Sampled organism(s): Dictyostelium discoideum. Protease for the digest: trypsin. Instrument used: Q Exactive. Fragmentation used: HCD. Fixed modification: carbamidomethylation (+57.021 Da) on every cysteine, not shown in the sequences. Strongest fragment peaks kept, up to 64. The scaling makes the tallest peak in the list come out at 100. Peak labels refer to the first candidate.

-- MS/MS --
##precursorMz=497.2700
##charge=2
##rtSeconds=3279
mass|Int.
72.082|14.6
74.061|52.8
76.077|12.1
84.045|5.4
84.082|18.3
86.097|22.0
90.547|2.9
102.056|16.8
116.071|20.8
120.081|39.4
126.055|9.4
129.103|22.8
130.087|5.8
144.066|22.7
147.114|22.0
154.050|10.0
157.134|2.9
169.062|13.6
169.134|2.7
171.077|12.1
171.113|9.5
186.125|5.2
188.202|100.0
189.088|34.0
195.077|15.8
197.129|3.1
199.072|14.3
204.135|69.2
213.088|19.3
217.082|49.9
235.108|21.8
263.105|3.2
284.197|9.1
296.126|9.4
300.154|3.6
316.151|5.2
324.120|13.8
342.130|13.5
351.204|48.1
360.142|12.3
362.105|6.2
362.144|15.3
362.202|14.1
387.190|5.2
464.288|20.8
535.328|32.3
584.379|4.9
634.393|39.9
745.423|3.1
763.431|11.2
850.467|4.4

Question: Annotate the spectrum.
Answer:
147.11,y(1)
204.14,y(2)
351.20,y(3)
464.29,y(4)
535.33,y(5)
634.39,y(6)
763.43,y(7)
850.47,y(8)
144.07,b(1)
360.14,b(3)
129.10,y(1)-H2O
130.09,y(1)-NH3
186.13,y(2)-H2O
745.42,y(7)-H2O
213.09,b(2)-H2O
342.13,b(3)-H2O
116.07,a(1)
171.11,internal VA
189.09,internal SE-CO
199.07,internal SE-H2O
217.08,internal SE
284.20,internal VAL
300.15,internal EVA
316.15,internal SEV
387.19,internal SEVA
72.08,immonium V
74.06,immonium T
84.05,immonium E-H2O
84.08,immonium K-NH3
86.10,immonium L/I
102.06,immonium E
120.08,immonium F

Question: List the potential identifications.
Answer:
1. (ac)-TSEVALFGK, 0.99

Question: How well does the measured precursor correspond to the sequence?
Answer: Error +7.6 ppm vs. calculated m/z 497.2662.

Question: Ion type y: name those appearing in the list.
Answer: y1, y2, y3, y4, y5, y6, y7 and y8.